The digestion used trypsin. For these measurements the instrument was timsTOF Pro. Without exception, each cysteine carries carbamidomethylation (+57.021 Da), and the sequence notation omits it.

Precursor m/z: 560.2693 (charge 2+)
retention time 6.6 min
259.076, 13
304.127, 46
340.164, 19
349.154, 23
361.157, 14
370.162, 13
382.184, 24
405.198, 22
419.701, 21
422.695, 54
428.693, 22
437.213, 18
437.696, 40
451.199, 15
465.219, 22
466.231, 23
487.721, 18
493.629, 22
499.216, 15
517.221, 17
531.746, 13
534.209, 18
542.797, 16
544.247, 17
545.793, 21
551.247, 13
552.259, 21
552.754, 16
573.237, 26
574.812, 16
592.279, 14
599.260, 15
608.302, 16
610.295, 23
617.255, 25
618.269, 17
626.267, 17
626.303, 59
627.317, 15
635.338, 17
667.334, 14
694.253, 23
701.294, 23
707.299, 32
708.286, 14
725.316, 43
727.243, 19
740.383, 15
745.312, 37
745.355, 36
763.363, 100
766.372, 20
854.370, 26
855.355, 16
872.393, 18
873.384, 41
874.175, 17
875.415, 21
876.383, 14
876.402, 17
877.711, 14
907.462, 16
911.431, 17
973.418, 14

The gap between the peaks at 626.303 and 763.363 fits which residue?
The peaks are 137.060 apart, matching histidine (H) with residue mass 137.059.

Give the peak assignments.
y6 at 626.303, y7 +H at 763.363, y7^2 at 382.184, b5 at 551.247, b7 +SS at 725.316, b9 +FT at 973.418, y5-NH3 at 552.259, y6-H2O at 608.302, y7-H2O at 745.355, y8-H2O^2 at 437.213, y8-NH3^2 at 437.696, b7-H2O at 707.299, b7-NH3 at 708.286, b8-H2O at 854.370, b8-NH3 at 855.355

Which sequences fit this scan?
DLQHGSSFTK
Match confidence: confident, 99%
Close rivals: -

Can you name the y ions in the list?
y6 and y7.

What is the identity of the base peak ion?
m/z 763.363 is y7: the last 7 residues (HGSSFTK), charge 1+.

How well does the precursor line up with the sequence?
m/z (calc) = 560.2751; error = -10.3 ppm.